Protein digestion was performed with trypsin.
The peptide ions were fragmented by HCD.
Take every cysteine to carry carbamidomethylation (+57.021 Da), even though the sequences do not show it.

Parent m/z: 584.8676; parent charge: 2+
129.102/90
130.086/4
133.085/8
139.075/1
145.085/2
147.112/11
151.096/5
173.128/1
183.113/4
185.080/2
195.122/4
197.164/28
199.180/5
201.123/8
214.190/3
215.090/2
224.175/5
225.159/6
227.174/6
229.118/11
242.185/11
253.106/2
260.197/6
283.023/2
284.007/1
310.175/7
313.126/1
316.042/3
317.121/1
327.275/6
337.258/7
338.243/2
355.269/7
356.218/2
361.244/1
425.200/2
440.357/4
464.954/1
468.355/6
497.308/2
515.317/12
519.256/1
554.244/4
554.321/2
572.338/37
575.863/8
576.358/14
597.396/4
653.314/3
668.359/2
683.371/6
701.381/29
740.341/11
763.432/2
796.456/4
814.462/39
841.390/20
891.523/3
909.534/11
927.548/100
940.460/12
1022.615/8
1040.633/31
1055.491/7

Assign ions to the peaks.
147.112 -> y1 +K, 260.197 -> y2 +L, 361.244 -> y3 +T, 515.317 -> y5 +PG, 572.338 -> y6 +G, 701.381 -> y7 +E, 814.462 -> y8 +L, 927.548 -> y9 +L, 1040.633 -> y10 +I, 242.185 -> b2 +KI, 355.269 -> b3 +L, 468.355 -> b4 +L, 597.396 -> b5 +E, 909.534 -> b9, 1022.615 -> b10 +L, 129.102 -> y1-H2O, 130.086 -> y1-NH3, 497.308 -> y5-H2O, 554.321 -> y6-H2O, 683.371 -> y7-H2O, 796.456 -> y8-H2O, 224.175 -> b2-H2O, 225.159 -> b2-NH3, 337.258 -> b3-H2O, 338.243 -> b3-NH3, 891.523 -> b9-H2O, 214.190 -> a2, 327.275 -> a3, 440.357 -> a4, 575.863 -> p-H2O 2+, 576.358 -> p-NH3 2+, 199.180 -> int IL-CO, 227.174 -> int IL, 356.218 -> int LLE

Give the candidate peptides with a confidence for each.
KILLEGPGTLK [confident, 99%]